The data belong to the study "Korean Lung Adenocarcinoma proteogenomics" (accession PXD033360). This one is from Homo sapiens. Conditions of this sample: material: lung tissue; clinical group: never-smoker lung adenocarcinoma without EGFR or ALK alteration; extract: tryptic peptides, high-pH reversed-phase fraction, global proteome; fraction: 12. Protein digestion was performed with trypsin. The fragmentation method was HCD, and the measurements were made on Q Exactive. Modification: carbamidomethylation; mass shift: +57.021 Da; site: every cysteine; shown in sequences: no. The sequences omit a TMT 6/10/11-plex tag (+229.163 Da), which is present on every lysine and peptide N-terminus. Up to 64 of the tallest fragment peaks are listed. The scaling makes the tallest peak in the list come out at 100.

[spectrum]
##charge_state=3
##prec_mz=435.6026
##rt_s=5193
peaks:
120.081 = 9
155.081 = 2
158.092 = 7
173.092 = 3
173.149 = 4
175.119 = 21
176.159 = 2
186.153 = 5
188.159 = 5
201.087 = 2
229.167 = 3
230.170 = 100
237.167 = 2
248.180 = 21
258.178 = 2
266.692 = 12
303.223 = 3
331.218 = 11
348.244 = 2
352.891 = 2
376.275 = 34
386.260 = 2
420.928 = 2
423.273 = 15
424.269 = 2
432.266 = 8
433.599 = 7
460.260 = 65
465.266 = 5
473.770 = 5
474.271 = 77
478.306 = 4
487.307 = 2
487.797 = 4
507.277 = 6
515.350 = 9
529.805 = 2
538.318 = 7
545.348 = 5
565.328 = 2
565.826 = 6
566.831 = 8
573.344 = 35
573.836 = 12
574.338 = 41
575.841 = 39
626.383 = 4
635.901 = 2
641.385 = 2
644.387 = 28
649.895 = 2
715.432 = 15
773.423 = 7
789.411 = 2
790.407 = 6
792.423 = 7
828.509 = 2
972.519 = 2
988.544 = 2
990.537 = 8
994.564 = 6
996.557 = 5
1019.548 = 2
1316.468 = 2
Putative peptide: TEIAERK [fair, 65%] / TELAREK [speculative, 30%]
Another sequence also explains some of the peaks.
Precursor neutral mass: 1303.786 Da
Fragment matches (first sequence): 230.170 [tag ion] | 258.178 [y2-NH3++] | 266.692 [y2++] | 303.223 [a1] | 331.218 [b1] | 376.275 [y1] | 423.273 [y5++] | 432.266 [a2] | 460.260 [b2] | 465.266 [b6++] | 487.797 [y6++] | 515.350 [y2-NH3] | 545.348 [a3] | 573.344 [b3] | 644.387 [b4] | 715.432 [y4-NH3] | 773.423 [b5] | 828.509 [y5-NH3]